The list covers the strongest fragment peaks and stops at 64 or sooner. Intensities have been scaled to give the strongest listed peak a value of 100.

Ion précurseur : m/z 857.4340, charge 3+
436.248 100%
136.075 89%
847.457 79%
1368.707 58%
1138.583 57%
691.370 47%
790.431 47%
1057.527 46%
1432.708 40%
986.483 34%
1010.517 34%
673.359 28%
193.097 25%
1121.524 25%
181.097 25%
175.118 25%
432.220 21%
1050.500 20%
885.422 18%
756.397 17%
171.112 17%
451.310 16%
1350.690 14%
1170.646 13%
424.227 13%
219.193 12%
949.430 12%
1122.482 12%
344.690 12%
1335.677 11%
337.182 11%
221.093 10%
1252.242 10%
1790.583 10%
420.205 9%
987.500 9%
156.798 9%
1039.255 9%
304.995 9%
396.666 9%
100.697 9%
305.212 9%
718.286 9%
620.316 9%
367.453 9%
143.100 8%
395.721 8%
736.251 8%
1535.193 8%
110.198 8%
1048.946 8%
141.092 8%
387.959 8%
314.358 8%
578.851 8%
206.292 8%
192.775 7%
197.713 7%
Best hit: [+304.2054]-MPSAVGYQPTLATEM[+15.9949]GALQER (secure, 99%)
PTMs: an iTRAQ 8-plex tag on the N-terminus and oxidation on M15
Molecular formula: C103[13C]7H180N29[15N]O36S2
Intensity explained: 71%
Order taken from the database: P2-A4, T10-L11, E14-M15, G16-L18, Q19-E20
Annotated peaks:
mz,ion
436.248,b1
136.075,imm Y
847.457,b6
1368.707,y13-CH4SO
1138.583,b8
691.370,b4
790.431,b5
1057.527,y10-CH4SO
1432.708,y13
986.483,y9-CH4SO
1010.517,b7
673.359,y6
193.097,GY-CO internal
1121.524,y10
175.118,y1
432.220,y3
1050.500,y9
756.397,y7-CH4SO
171.112,AV internal
949.430,y8
1335.677,y12
337.182,y6++
221.093,GY internal
305.212,intact tag

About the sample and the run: Taxon: Phaeodactylum tricornutum. Recorded for this sample: material: cells. Protease: trypsin. Recorded on LTQ Orbitrap Velos.